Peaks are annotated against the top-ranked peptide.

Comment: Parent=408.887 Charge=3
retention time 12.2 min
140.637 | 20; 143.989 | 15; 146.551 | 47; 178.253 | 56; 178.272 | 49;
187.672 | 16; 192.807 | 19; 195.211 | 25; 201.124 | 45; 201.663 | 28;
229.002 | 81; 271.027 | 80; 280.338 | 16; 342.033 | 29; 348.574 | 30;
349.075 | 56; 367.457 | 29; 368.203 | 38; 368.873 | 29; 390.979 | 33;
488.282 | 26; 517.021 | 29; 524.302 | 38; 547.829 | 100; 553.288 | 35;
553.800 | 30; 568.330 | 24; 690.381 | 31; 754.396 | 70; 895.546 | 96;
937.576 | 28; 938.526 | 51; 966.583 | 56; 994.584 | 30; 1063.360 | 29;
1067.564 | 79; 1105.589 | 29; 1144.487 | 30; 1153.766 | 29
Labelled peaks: 368.203 c3, 488.282 y4, 524.302 c4, 754.396 c6, 938.526 c8, 1067.564 c9
Possible identities:
1. NVHRTEAIER: confident, 98%
Share of listed intensity explained: 19%
Protein: Mothers against decapentaplegic homolog 4 (SMAD4, Q13485)
Position in protein: 369-378
Taxon: Homo sapiens

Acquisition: This one is from Homo sapiens. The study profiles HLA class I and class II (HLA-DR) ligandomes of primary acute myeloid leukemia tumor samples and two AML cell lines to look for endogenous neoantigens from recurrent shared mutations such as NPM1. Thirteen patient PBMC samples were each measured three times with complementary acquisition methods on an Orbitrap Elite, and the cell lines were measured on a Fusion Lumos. Sample details: clinical group: acute myeloid leukemia; extract: HLA-bound peptides (immunoprecipitation). Prep note: protease digestion skipped. The spectra were recorded with EThcD fragmentation.